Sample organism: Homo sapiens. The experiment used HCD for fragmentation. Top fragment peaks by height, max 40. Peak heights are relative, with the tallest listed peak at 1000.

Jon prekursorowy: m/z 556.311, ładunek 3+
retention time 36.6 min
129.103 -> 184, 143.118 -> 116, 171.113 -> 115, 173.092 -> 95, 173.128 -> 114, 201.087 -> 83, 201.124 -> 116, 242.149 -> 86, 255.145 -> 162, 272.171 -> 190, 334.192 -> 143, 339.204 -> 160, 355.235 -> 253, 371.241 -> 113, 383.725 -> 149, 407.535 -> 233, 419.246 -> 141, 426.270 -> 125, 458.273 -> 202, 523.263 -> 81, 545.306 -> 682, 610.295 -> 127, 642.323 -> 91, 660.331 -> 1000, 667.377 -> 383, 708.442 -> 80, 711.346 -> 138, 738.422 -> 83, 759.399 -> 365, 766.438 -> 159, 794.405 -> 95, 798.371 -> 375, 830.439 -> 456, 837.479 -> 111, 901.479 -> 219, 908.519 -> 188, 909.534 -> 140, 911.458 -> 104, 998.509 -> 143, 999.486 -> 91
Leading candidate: AEKPLQVAAVDSSVPR, 99%
Elemental formula: C72H123N21O24 | Backbone bonds with an ion: 10 of 15 | Protein's organism: Homo sapiens | Neutral mass: 1665.911 Da
Peak labels:
129.103 -> 184 = unknown, 143.118 -> 116 = internal VA-28, 171.113 -> 115 = internal VA, 173.092 -> 95 = a2, 173.128 -> 114 = unknown, 201.087 -> 83 = b2, 201.124 -> 116 = unknown, 242.149 -> 86 = internal LQ, 255.145 -> 162 = y2-17, 272.171 -> 190 = y2, 334.192 -> 143 = b6^2, 339.204 -> 160 = internal PLQ, 355.235 -> 253 = unknown, 371.241 -> 113 = y3, 383.725 -> 149 = b7^2, 407.535 -> 233 = unknown, 419.246 -> 141 = b8^2, 426.270 -> 125 = unknown, 458.273 -> 202 = y4, 523.263 -> 81 = unknown, 545.306 -> 682 = y5, 610.295 -> 127 = unknown, 642.323 -> 91 = y6-18, 660.331 -> 1000 = y6, 667.377 -> 383 = b6, 708.442 -> 80 = unknown, 711.346 -> 138 = unknown, 738.422 -> 83 = unknown, 759.399 -> 365 = y7, 766.438 -> 159 = b7, 794.405 -> 95 = unknown, 798.371 -> 375 = unknown, 830.439 -> 456 = y8, 837.479 -> 111 = b8, 901.479 -> 219 = y9, 908.519 -> 188 = b9, 909.534 -> 140 = unknown, 911.458 -> 104 = unknown, 998.509 -> 143 = unknown, 999.486 -> 91 = unknown